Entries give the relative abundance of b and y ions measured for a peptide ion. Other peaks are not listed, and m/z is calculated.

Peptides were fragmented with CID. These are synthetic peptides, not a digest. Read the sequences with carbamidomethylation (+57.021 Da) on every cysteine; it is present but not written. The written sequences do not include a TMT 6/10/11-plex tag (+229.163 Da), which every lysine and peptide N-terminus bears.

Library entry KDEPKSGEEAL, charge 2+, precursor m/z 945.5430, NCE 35
[702.455 100.0] (b2)
[844.477 91.0] (b9^2+)
[879.996 50.0] (b10^2+)
[779.956 47.0] (b8^2+)
[1059.588 44.0] (y8)
[1188.631 39.0] (y9)
[831.498 30.0] (b3)
[587.428 13.0] (b1)
[643.408 13.0] (b5^2+)
[928.550 13.0] (b4)
[1303.658 12.0] (y10)
[686.924 6.0] (b6^2+)
[715.435 6.0] (b7^2+)
[605.278 2.0] (y6)
[962.536 2.0] (y7)
[1285.808 2.0] (b5)
[652.333 1.0] (y10^2+)

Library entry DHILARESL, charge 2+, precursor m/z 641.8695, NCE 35
[938.542 100.0] (y8)
[345.197 73.0] (b1)
[576.322 52.0] (b8^2+)
[595.340 33.0] (b3)
[532.806 31.0] (b7^2+)
[575.315 29.0] (y5)
[482.256 28.0] (b2)
[688.399 28.0] (y6)
[708.424 25.0] (b4)
[468.285 19.0] (b6^2+)
[801.483 16.0] (y7)
[779.461 15.0] (b5)
[390.234 9.0] (b5^2+)
[504.278 7.0] (y4)
[469.775 6.0] (y8^2+)
[354.716 5.0] (b4^2+)
[344.703 4.0] (y6^2+)

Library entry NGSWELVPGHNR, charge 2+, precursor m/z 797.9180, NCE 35
[580.295 100.0] (y5)
[1015.541 95.1] (b7)
[916.473 65.9] (b6)
[803.389 19.5] (b5)
[1107.569 17.1] (y9)
[488.267 14.6] (b3)
[679.363 14.6] (y6)
[674.346 12.2] (b4)
[710.862 12.2] (b11^2+)
[921.490 12.2] (y8)
[1251.623 9.8] (y11)
[792.448 7.3] (y7)
[1420.717 7.3] (b11)
[289.162 4.9] (y2)
[344.213 4.9] (b1)
[401.235 4.9] (b2)
[461.249 4.9] (y8^2+)
[483.242 4.9] (y4)
[1169.615 4.9] (b9)
[1194.601 4.9] (y10)
[626.315 2.4] (y11^2+)
[653.841 2.4] (b10^2+)
[1306.674 2.4] (b10)

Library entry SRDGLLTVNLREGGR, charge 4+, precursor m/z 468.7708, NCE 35
[486.787 100.0] (b7^2+)
[501.278 100.0] (y9^2+)
[593.343 85.7] (b9^2+)
[566.655 71.4] (b14^3+)
[557.820 62.8] (y10^2+)
[294.669 48.6] (b3^2+)
[418.204 40.0] (y4)
[528.640 37.1] (b12^3+)
[289.162 28.6] (y3)
[485.626 28.6] (b11^3+)
[519.294 28.6] (y14^3+)
[536.322 28.6] (b8^2+)
[436.264 25.7] (b6^2+)
[450.754 25.7] (y8^2+)
[547.648 22.9] (b13^3+)
[642.873 22.9] (y12^2+)
[237.155 14.3] (b2^2+)
[614.362 14.3] (y11^2+)
[649.885 14.3] (b10^2+)
[175.119 11.4] (y1)
[344.198 11.4] (y6^2+)
[379.722 11.4] (b5^2+)
[401.220 11.4] (y7^2+)
[700.386 11.4] (y13^2+)
[323.180 8.6] (b4^2+)
[229.801 5.7] (y6^3+)
[287.656 5.7] (y5^2+)
[334.521 5.7] (y9^3+)
[372.216 5.7] (y10^3+)
[473.303 5.7] (b2)
[317.202 2.9] (b1)
[645.352 2.9] (b4)

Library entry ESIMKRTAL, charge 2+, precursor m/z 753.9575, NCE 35
[688.410 100.0] (b8^2+)
[574.855 58.0] (y8^2+)
[602.368 33.0] (b6^2+)
[690.369 19.0] (b4)
[1148.702 17.0] (y8)
[652.892 16.0] (b7^2+)
[359.213 11.0] (b1)
[948.586 9.0] (y6)
[446.245 6.0] (b2)
[531.339 6.0] (y7^2+)
[559.329 6.0] (b3)
[460.288 5.0] (y4)
[817.546 5.0] (y5)
[1061.670 5.0] (y7)
[1047.627 4.0] (b5)
[474.797 2.0] (y6^2+)
[524.317 1.0] (b5^2+)
[1203.728 1.0] (b6)
[1304.776 1.0] (b7)

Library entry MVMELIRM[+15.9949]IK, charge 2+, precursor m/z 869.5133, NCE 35
[376.276 100.0] (y1)
[720.362 73.5] (b4)
[792.496 67.6] (y4)
[833.446 64.7] (b5)
[1362.751 38.2] (b9)
[591.320 35.3] (b3)
[1102.631 32.3] (b7)
[946.530 29.4] (b6)
[1018.664 29.4] (y6)
[361.211 26.5] (b1)
[489.360 26.5] (y2)
[460.279 23.5] (b2)
[636.395 23.5] (y3)
[1278.748 23.5] (y8)
[1377.816 17.7] (y9)
[639.877 14.7] (y8^2+)
[681.879 14.7] (b9^2+)
[905.580 14.7] (y5)
[509.836 11.8] (y6^2+)
[625.337 11.8] (b8^2+)
[689.412 11.8] (y9^2+)
[1147.707 11.8] (y7)
[551.819 8.8] (b7^2+)
[574.357 5.9] (y7^2+)
[1249.667 5.9] (b8)